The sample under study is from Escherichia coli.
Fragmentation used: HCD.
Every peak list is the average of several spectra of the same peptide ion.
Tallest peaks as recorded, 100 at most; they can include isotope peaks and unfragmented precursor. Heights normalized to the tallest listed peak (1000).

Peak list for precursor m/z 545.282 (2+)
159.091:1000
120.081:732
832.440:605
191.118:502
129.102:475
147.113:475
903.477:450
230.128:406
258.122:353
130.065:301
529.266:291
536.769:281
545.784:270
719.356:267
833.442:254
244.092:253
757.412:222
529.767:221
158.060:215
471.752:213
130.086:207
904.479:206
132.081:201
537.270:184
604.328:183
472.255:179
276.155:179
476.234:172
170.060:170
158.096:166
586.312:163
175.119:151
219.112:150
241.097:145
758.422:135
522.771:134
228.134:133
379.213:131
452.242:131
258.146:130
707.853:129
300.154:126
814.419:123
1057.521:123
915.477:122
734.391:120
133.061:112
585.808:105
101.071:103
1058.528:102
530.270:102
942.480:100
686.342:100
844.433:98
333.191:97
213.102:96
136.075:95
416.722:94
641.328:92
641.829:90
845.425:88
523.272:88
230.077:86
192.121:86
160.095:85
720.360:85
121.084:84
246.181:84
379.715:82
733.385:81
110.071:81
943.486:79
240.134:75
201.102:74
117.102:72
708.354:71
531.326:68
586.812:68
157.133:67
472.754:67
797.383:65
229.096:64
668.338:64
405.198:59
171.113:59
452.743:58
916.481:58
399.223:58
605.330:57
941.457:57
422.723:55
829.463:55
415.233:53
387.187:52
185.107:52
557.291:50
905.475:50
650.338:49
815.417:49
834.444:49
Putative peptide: WALDKAEEK (high)
Elemental formula: C49H76N12O16
Monoisotopic mass: 1088.5502 Da
Bonds covered: 8 of 8
Order not fixed by the main ion series: none
Annotated peaks: 159.091 imm. W | 832.440 y7+ | 129.102 y1-H2O+ | 147.113 y1+ | 903.477 y8+ | 230.128 a2+ | 258.122 b2+ | 536.769 p-NH3++ | 719.356 y6+ | 833.442 y7+ isotope | 130.086 y1-NH3+ | 904.479 y8+ isotope | 537.270 p-NH3++ isotope | 604.328 y5+ | 276.155 y2+ | 476.234 y4+ | 586.312 y5-H2O+ | 452.242 y8++ | 258.146 y2-H2O+ | 300.154 internal-ALD | 416.722 y7++ | 160.095 imm. W isotope | 720.360 y6+ isotope | 797.383 b7-NH3+ | 668.338 b6-NH3+ | 405.198 y3+ | 452.743 y8++ isotope | 605.330 y5+ isotope | 387.187 y3-H2O+ | 905.475 y8+ 2nd isotope | 834.444 y7+ 2nd isotope